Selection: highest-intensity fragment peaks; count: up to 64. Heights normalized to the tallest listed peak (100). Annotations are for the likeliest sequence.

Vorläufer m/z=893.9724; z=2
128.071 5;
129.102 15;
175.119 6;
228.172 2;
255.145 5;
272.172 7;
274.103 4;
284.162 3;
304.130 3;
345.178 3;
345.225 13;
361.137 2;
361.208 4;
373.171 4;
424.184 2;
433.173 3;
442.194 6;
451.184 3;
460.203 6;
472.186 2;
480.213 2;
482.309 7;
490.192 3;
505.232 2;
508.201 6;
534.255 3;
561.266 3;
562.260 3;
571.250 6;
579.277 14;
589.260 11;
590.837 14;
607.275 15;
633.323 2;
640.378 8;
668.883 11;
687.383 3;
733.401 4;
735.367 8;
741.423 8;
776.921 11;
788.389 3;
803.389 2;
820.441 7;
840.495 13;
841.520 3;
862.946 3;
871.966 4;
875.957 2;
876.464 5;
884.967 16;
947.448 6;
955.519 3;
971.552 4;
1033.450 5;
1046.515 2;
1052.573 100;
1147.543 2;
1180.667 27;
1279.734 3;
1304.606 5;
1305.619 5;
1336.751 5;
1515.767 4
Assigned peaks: no assignments
First choice: unassigned
Observed mass: 1785.930 Da

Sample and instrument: Enzyme: trypsin. Data were collected with HCD fragmentation on Q Exactive.